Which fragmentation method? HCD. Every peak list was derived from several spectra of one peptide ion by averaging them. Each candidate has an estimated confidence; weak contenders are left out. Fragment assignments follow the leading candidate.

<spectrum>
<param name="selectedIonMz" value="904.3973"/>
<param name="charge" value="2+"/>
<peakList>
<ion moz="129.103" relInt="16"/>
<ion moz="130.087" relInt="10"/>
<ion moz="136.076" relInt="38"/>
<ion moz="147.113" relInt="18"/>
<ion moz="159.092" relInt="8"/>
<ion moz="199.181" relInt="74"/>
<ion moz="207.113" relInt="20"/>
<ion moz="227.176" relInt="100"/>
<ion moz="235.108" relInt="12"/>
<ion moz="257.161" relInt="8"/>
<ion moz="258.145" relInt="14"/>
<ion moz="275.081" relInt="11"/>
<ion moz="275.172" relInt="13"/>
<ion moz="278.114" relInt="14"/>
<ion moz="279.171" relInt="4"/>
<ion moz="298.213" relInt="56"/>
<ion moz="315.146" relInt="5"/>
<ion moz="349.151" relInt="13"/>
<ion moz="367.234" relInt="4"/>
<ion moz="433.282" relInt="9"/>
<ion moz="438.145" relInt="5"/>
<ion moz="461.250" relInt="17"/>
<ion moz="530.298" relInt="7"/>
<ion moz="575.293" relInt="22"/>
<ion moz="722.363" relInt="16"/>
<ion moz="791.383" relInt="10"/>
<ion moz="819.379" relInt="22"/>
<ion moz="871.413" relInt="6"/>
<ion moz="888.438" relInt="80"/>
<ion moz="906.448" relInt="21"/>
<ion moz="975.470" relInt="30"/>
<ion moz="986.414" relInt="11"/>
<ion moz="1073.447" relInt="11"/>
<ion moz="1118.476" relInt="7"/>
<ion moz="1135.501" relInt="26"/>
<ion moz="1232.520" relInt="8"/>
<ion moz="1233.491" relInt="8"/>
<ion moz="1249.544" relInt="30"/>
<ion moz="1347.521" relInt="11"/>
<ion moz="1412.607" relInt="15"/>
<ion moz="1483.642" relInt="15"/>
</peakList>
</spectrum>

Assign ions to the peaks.
y1+ +K at 147.113; y2+ +Q at 275.172; y3+ +W at 461.250; y4+ +N at 575.293; y5+ +F at 722.363; y7+ +PS(ph) at 986.414; y8+ +S at 1073.447; b2+ +LL at 227.176; b3+ +A at 298.213; b10+ at 1233.491; y1-H2O+ at 129.103; y1-NH3+ at 130.087; y2-H2O+ at 257.161; y2-NH3+ at 258.145; y6-H3PO4+ at 791.383; y7-H3PO4+ at 888.438; y8-H3PO4+ at 975.470; y11-H3PO4+ at 1412.607; y12-H3PO4+ at 1483.642; a2+ at 199.181; int AY-CO at 207.113; int AY at 235.108; int NC(cam) at 275.081; int YN at 278.114; int WQ at 315.146; int AYN at 349.151; int YNC(cam) at 438.145; Y immonium at 136.076; W immonium at 159.092

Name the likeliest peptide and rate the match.
* LLAYNC(cam)SPS(ph)FNWQK [90%]
* LLAYNC(cam)S(ph)PSFNWQK [10%]
The fragments leave the site open.

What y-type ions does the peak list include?
y1, y2, y3, y4, y5, y7 and y8.

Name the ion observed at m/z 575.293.
For m/z 575.293, the assignment is y4+: the last 4 residues (NWQK), charge 1+.

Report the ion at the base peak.
That peak, m/z 227.176, is b2+: the first 2 residues (LL), charge 1+.

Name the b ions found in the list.
b2, b3 and b10.